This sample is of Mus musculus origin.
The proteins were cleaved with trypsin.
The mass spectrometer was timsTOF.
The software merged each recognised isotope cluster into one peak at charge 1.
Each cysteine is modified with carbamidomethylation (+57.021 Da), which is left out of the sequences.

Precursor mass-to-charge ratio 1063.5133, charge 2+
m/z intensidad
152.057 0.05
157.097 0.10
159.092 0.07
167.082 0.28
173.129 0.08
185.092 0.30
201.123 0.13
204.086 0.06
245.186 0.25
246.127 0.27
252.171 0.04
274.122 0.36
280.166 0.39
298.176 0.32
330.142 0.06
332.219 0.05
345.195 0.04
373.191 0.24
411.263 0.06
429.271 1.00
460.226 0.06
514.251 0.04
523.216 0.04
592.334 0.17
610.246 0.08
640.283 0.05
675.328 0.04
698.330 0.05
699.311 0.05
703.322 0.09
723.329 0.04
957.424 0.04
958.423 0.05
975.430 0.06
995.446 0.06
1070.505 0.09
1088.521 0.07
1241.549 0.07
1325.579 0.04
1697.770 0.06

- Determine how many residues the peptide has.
  Residue count: 20.

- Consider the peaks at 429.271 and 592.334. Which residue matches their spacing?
  It works out to 163.063, which fits tyrosine (Y) (residue mass 163.063).

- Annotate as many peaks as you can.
  245.186 is y2 | 332.219 is y3 | 429.271 is y4 | 592.334 is y5 | 274.122 is b2 | 373.191 is b3 | 460.226 is b4 | 703.322 is b6 | 975.430 is b9 | 1088.521 is b10 | 1697.770 is b16 | 411.263 is y4-H2O | 957.424 is b9-H2O | 1070.505 is b10-H2O | 246.127 is a2 | 345.195 is a3 | 675.328 is a6 | 157.097 is internal PS-CO | 167.082 is internal PS-H2O | 173.129 is internal LS-CO | 185.092 is internal PS | 201.123 is internal LS | 280.166 is internal PSL-H2O | 298.176 is internal PSL | 159.092 is imm. W | 958.423 is b9-H2O 13C

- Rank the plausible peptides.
  CLVSGWGNTLSSGTNYPSLL [near certain]